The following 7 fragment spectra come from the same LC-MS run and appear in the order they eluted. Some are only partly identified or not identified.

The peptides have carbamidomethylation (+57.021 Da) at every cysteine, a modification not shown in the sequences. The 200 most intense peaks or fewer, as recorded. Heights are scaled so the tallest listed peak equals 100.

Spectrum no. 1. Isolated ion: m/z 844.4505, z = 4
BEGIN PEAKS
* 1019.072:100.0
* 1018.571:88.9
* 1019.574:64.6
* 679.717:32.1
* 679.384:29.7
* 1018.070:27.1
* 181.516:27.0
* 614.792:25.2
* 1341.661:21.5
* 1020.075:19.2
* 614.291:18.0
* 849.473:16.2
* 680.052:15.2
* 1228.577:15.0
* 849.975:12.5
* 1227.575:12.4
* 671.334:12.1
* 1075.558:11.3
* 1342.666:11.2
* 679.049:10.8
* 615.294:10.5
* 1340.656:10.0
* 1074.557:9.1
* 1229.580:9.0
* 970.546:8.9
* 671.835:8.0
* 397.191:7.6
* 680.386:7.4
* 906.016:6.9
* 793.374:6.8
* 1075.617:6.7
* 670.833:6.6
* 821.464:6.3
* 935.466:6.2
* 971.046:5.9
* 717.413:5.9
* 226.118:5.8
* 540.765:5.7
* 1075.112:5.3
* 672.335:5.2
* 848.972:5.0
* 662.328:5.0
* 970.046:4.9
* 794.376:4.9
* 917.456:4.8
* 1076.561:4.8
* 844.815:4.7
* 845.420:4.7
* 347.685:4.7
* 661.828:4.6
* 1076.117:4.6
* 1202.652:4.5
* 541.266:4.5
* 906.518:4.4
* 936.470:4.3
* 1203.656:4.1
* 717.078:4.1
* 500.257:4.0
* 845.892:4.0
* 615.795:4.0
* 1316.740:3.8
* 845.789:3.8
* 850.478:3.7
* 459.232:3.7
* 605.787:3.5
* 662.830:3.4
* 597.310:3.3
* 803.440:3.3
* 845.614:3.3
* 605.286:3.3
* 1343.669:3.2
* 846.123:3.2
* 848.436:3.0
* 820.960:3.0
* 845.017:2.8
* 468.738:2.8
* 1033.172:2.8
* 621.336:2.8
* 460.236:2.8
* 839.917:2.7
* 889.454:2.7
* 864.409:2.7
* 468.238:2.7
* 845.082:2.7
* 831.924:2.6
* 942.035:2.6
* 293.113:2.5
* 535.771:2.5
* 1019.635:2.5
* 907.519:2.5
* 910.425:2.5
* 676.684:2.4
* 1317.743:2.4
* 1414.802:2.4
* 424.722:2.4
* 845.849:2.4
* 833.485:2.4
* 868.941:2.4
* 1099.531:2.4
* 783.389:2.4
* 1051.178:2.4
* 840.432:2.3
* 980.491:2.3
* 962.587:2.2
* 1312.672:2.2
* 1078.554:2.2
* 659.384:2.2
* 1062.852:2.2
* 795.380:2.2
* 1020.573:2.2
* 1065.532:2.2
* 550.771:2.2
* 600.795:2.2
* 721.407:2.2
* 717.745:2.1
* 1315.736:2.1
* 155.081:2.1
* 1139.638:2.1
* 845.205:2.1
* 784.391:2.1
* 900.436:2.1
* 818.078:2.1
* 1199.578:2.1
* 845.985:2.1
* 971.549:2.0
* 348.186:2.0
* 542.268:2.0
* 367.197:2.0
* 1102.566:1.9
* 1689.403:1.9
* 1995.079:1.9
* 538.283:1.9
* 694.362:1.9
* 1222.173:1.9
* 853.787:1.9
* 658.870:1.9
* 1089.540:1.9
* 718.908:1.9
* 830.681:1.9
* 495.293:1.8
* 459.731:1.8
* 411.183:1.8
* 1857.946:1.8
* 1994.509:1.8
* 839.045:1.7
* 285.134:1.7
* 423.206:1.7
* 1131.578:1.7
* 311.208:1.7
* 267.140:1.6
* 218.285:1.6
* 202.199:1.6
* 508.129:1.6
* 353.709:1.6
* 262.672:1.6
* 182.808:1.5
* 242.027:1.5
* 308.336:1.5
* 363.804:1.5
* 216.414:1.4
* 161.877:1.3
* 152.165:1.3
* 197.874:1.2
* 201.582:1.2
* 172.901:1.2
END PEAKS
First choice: RGTQGPPPGSYELPGALGPQVIKPSSPSFSLPR
Posterior probability: 90%
Mods: none; Precursor mass error: -1.6 ppm; Species: Chlamydomonas reinhardtii; Measured neutral mass: 3373.773 Da
Explained peaks: 803.440 [y7], 1074.557 [y10], 1202.652 [y11], 1315.736 [y12], 1414.802 [y13], 848.972 [y16++], 1018.070 [y20++], 679.049 [y20+++], 500.257 [b5], 597.310 [b6], 694.362 [b7], 347.685 [b7++], 848.436 [b9], 424.722 [b9++], 935.466 [b10], 468.238 [b10++], 1227.575 [b12], 614.291 [b12++], 1340.656 [b13], 670.833 [b13++], 783.389 [b16++], 917.456 [b10-H2O], 459.232 [b10-H2O++], 540.765 [b11-H2O++], 605.286 [b12-H2O++], 661.828 [b13-H2O++], 1078.554 [b22-NH3++], 1199.578 [a12], 1312.672 [a13], 226.118 [int(PGA)], 348.186 [b7++ iso1], 459.731 [b10-H2O++ iso1], 468.738 [b10++ iso1], 541.266 [b11-H2O++ iso1], 605.787 [b12-H2O++ iso1], 614.792 [b12++ iso1], 615.294 [b12++ iso2], 615.795 [b12++ iso3], 662.328 [b13-H2O++ iso1], 662.830 [b13-H2O++ iso2], 936.470 [b10 iso1], 1075.558 [y10 iso1], 1076.561 [y10 iso2], 1203.656 [y11 iso1], 1228.577 [b12 iso1], 1229.580 [b12 iso2]

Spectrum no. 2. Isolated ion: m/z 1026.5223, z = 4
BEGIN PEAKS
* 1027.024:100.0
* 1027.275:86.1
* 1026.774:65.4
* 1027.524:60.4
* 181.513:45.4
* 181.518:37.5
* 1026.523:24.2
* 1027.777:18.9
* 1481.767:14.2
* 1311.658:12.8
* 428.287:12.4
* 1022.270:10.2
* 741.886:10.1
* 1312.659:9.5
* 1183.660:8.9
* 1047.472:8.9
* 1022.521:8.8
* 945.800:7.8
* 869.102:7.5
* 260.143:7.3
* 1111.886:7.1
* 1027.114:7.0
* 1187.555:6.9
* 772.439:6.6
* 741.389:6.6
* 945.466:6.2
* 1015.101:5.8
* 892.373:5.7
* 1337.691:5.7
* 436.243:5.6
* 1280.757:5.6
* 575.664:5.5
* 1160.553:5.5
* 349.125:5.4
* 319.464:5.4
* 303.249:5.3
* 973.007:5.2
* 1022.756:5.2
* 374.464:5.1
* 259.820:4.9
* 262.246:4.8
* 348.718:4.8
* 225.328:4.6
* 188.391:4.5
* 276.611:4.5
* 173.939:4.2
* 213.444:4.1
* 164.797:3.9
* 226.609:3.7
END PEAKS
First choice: AAMKEEDLEAVVANTHALKELQETPDSPEALACIPALK
Posterior probability: 60%
Measured neutral mass: 4102.060 Da
Explained peaks: 428.287 [y4], 772.439 [y7], 1481.767 [y14], 741.389 [y14++], 1187.555 [b11], 1311.658 [b24++], 945.466 [b26+++], 1022.270 [precursor-NH3++++], 1026.523 [precursor++++], 741.886 [y14++ iso1], 945.800 [b26+++ iso1], 1022.521 [precursor-NH3++++ iso1], 1026.774 [precursor++++ iso1], 1027.024 [precursor++++ iso2], 1027.275 [precursor++++ iso3]

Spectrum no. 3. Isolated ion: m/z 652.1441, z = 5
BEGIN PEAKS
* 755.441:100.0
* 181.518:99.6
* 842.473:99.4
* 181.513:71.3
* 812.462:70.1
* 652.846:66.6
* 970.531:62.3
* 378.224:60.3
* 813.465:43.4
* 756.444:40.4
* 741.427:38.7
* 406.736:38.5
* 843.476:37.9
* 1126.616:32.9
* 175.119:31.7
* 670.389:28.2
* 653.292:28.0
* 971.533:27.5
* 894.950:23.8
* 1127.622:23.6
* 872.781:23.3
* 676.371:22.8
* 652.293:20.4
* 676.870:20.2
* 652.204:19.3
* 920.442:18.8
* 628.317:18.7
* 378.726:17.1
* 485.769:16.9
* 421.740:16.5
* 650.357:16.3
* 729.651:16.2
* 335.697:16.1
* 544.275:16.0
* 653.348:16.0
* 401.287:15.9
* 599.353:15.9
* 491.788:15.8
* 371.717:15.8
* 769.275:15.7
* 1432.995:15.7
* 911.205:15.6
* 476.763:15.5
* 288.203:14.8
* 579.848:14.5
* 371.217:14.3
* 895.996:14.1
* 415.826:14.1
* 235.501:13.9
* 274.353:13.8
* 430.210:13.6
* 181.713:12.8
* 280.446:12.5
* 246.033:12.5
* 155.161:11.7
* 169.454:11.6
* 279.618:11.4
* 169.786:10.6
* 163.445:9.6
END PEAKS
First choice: SKAVAAAAAALGAASSAVCGSLSSAGVQSPEQLLR
Posterior probability: 90%
Mods: only the fixed ones; Precursor mass error: -1.2 ppm; Species: Chlamydomonas reinhardtii; Measured neutral mass: 3255.684 Da
Explained peaks: 175.119 [y1], 288.203 [y2], 401.287 [y3], 755.441 [y6], 378.224 [y6++], 842.473 [y7], 421.740 [y7++], 970.531 [y8], 485.769 [y8++], 1126.616 [y10], 894.950 [y17++], 599.353 [b7], 670.389 [b8], 335.697 [b8++], 741.427 [b9], 371.217 [b9++], 812.462 [b10], 406.736 [b10++], 491.788 [b12++], 476.763 [y8-H2O++], 676.371 [b17-H2O++], 378.726 [y6++ iso1], 676.870 [b17-H2O++ iso1], 756.444 [y6 iso1], 813.465 [b10 iso1], 843.476 [y7 iso1], 971.533 [y8 iso1], 1127.622 [y10 iso1]

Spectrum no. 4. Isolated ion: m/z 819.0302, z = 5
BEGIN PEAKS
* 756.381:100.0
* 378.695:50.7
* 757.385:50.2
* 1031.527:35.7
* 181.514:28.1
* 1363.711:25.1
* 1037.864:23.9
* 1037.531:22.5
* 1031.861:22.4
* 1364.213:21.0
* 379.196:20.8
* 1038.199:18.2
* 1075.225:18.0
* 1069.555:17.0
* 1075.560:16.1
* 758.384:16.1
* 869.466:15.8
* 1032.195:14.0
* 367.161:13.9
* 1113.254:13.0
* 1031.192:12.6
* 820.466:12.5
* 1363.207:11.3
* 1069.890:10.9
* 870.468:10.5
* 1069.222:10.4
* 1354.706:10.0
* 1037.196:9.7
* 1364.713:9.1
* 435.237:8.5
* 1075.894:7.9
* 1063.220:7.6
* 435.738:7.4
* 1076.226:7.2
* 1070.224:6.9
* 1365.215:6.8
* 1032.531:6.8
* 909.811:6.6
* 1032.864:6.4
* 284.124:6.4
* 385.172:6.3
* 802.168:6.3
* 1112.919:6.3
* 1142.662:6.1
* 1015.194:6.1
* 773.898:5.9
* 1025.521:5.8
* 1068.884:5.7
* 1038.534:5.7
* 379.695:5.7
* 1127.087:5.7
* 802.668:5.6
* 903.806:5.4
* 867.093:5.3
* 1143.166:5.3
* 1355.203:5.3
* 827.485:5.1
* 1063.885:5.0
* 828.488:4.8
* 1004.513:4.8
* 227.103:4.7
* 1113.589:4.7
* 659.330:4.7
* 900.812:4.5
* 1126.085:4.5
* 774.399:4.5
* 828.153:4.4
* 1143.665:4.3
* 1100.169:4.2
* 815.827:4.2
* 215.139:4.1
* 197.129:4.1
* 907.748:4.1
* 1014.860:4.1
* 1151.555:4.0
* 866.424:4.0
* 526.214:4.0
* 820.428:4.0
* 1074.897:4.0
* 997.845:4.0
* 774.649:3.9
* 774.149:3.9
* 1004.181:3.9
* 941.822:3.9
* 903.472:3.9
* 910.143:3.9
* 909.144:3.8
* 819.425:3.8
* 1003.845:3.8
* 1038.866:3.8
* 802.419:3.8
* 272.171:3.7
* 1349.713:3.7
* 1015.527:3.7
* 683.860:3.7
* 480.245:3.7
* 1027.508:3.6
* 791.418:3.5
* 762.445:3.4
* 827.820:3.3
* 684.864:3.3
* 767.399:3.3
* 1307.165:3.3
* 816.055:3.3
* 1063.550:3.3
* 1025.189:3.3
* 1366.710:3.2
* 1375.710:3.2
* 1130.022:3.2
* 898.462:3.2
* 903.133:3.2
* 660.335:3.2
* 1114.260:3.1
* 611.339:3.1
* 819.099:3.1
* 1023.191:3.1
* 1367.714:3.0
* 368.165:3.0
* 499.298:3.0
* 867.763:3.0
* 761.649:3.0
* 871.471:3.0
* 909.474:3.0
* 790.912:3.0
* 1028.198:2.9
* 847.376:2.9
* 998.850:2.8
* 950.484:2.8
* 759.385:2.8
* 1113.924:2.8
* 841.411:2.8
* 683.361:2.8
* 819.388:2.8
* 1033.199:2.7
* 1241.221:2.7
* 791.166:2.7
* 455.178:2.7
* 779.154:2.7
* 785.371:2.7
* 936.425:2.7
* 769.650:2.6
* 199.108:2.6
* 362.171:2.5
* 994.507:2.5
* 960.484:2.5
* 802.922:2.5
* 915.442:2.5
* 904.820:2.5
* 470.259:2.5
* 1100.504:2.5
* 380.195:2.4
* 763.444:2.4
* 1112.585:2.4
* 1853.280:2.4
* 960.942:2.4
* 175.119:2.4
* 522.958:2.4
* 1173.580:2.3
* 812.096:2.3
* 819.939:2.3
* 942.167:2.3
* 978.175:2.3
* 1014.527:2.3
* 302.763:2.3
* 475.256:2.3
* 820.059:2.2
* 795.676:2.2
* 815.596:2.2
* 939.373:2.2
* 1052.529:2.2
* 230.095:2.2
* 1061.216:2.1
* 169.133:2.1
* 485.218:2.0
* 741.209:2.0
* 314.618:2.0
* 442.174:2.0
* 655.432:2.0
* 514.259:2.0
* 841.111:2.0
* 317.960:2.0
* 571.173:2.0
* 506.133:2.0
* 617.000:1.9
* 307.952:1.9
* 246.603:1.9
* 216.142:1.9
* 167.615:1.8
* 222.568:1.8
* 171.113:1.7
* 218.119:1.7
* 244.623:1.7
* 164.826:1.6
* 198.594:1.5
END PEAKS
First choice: EIDDALLSGKIDIAVHSMKDVPTYLPEGTILPCNLPR
Posterior probability: 90%
Mods: only the fixed ones; Precursor mass error: +0.7 ppm; Species: Chlamydomonas reinhardtii; Measured neutral mass: 4090.115 Da
Explained peaks: 175.119 [y1], 272.171 [y2], 499.298 [y4], 659.330 [y5], 756.381 [y6], 378.695 [y6++], 869.466 [y7], 435.237 [y7++], 1366.710 [y12], 683.860 [y12++], 1354.706 [y24++], 1126.085 [b21++], 1363.207 [b25++], 909.144 [b25+++], 1037.196 [b29+++], 1074.897 [b30+++], 1112.585 [b31+++], 455.178 [b4-H2O], 526.214 [b5-H2O], 683.361 [b13-H2O++], 215.139 [a2], 284.124 [int(PEG)], 362.171 [int(PTY)], 385.172 [int(PEGT)], 475.256 [int(PTYL)], 485.218 [int(LPCN)], 611.339 [int(PEGTIL)], 379.196 [y6++ iso1], 379.695 [y6++ iso2], 380.195 [y6++ iso3], 435.738 [y7++ iso1], 660.335 [y5 iso1], 757.385 [y6 iso1], 758.384 [y6 iso2], 759.385 [y6 iso3], 870.468 [y7 iso1], 871.471 [y7 iso2], 909.474 [b25+++ iso1], 909.811 [b25+++ iso2], 910.143 [b25+++ iso3], 1037.531 [b29+++ iso1], 1037.864 [b29+++ iso2], 1038.199 [b29+++ iso3], 1112.919 [b31+++ iso1], 1113.254 [b31+++ iso2], 1113.589 [b31+++ iso3], 1355.203 [y24++ iso1], 1363.711 [b25++ iso1], 1364.213 [b25++ iso2], 1364.713 [b25++ iso3], 1367.714 [y12 iso1]

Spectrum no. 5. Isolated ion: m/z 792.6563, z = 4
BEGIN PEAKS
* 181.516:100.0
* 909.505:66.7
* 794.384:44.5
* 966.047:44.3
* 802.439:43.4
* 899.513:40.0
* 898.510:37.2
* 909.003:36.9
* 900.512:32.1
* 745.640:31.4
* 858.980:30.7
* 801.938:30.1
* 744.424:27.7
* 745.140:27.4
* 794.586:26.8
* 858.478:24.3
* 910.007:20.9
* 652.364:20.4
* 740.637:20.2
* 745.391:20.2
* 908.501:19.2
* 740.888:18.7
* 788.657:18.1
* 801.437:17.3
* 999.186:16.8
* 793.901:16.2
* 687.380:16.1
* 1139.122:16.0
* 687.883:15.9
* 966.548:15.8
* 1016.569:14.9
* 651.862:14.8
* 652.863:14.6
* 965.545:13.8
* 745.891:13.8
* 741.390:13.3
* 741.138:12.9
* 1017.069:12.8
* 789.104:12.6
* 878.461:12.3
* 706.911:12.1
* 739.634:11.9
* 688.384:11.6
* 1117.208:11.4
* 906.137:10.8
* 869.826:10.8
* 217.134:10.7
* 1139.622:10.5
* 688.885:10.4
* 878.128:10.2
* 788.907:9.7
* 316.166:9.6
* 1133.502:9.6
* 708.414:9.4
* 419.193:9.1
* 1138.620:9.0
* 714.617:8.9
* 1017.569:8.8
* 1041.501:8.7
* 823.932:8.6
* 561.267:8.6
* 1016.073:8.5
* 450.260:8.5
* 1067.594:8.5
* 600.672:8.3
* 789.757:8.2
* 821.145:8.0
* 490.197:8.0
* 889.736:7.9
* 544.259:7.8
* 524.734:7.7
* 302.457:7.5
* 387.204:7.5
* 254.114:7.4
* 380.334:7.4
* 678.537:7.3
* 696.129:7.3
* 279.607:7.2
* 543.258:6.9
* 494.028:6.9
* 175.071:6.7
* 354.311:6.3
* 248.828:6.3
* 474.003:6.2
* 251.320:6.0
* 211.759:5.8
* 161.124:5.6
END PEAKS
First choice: SSPFAACTASGTTLTLDLASAFVPGDRLNVK
Posterior probability: 90%
Mods: only the fixed ones; Precursor mass error: -0.2 ppm; Measured neutral mass: 3166.596 Da
Explained peaks: 898.510 [y8], 651.862 [y12++], 687.380 [y13++], 801.437 [y15++], 908.501 [y17++], 175.071 [b2], 419.193 [b4], 561.267 [b6], 254.114 [b3-H2O], 543.258 [b6-H2O], 652.364 [y12++ iso1], 652.863 [y12++ iso2], 687.883 [y13++ iso1], 688.384 [y13++ iso2], 688.885 [y13++ iso3], 801.938 [y15++ iso1], 802.439 [y15++ iso2], 899.513 [y8 iso1], 900.512 [y8 iso2], 909.003 [y17++ iso1], 909.505 [y17++ iso2], 910.007 [y17++ iso3]

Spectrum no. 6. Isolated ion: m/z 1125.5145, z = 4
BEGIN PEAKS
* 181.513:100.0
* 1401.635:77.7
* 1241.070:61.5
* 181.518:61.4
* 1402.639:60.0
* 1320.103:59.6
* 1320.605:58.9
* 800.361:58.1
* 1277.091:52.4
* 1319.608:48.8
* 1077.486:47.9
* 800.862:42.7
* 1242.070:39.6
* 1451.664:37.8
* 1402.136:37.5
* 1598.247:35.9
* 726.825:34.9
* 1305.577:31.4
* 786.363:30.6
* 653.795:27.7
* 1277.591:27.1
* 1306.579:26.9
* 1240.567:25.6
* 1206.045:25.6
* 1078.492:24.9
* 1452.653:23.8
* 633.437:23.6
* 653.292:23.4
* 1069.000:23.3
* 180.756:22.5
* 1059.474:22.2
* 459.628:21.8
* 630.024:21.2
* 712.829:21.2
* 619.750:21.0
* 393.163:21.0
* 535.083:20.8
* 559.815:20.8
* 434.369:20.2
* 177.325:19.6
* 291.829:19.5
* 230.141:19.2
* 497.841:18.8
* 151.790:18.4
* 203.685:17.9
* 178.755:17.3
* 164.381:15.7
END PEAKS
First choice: ELLQHEDPDPMFFVYSAACLYYMGMYKEAEEQALQGPK
Posterior probability: 60%
Measured neutral mass: 4498.029 Da
Explained peaks: 1240.567 [y21++], 1319.608 [y23++], 1077.486 [b9], 1305.577 [b11], 653.292 [b11++], 726.825 [b12++], 800.361 [b13++], 1059.474 [b9-H2O], 1277.591 [a11], 653.795 [b11++ iso1], 800.862 [b13++ iso1], 1078.492 [b9 iso1], 1241.070 [y21++ iso1], 1306.579 [b11 iso1], 1320.103 [y23++ iso1], 1320.605 [y23++ iso2]

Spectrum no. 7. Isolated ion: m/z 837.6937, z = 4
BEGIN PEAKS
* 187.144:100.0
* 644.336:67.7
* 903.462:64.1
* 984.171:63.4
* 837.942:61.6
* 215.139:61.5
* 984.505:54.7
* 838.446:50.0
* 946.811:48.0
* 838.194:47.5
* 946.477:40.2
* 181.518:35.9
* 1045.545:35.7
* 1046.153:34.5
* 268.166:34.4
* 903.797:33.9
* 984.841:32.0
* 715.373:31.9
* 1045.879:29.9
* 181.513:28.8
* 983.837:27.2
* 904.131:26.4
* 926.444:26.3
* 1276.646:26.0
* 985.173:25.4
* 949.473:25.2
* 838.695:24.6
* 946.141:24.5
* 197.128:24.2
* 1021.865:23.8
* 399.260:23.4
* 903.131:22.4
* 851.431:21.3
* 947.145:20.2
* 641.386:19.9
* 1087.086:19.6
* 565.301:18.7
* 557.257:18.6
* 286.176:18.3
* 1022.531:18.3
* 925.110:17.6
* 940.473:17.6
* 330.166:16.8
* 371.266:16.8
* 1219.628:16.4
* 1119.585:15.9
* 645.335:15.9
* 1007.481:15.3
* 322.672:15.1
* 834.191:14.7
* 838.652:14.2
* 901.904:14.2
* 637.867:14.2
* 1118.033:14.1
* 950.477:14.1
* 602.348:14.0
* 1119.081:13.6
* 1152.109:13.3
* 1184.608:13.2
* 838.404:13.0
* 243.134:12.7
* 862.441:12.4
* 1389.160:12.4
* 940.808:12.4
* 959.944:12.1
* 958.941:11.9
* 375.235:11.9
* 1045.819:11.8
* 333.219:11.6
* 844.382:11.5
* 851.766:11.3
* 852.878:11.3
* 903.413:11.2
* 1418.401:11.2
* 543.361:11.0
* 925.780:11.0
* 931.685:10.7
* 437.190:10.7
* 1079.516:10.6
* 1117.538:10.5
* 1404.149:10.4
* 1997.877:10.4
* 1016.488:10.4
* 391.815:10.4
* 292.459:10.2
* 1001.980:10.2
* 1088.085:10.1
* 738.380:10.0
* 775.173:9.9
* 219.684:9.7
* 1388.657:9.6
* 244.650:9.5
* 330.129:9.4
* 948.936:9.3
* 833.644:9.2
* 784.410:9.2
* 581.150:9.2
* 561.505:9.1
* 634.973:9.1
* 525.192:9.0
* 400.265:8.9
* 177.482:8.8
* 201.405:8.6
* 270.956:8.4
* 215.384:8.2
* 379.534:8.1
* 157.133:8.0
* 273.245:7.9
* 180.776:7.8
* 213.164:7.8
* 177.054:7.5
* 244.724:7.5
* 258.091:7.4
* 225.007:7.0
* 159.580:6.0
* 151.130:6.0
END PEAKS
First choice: LTAILEGVNAEYSM[+15.9949]LLEQVKRAEDDLLAAR
Posterior probability: 90%
Mods: oxidation on M14; Precursor mass error: +0.4 ppm; Species: Chlamydomonas reinhardtii; Measured neutral mass: 3346.746 Da
Explained peaks: 543.361 [y5], 565.301 [y10++], 1119.081 [y19++], 903.131 [y24+++], 946.141 [y25+++], 983.837 [y26+++], 215.139 [b2], 286.176 [b3], 399.260 [b4], 641.386 [b6], 1087.086 [y19-CH4SO++], 197.128 [b2-H2O], 268.166 [b3-H2O], 187.144 [a2], 371.266 [a4], 400.265 [b4 iso1], 903.462 [y24+++ iso1], 903.797 [y24+++ iso2], 904.131 [y24+++ iso3], 946.477 [y25+++ iso1], 946.811 [y25+++ iso2], 947.145 [y25+++ iso3], 984.171 [y26+++ iso1], 984.505 [y26+++ iso2], 984.841 [y26+++ iso3], 1119.585 [y19++ iso1]

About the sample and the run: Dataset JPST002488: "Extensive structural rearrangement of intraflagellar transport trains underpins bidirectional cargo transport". Sample from Chlamydomonas reinhardtii. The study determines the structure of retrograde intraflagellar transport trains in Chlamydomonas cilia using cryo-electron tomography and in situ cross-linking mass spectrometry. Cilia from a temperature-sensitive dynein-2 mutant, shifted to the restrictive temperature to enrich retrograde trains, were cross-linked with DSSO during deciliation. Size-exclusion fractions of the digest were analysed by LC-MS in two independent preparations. Sample details: strain: CC-4422 (dhc1b-3, mt+); genotype: dhc1b-3 temperature-sensitive dynein-2 heavy chain mutant; material: cilia; treatment: 34 °C for 10 hours, in situ DSSO cross-linking; medium: Tris-acetate-phosphate (TAP); extract: DSSO cross-linked peptides, size exclusion chromatography fraction; fraction: SEC B2. Proteolysis was carried out with trypsin. Mass spectrometer used: Orbitrap Eclipse.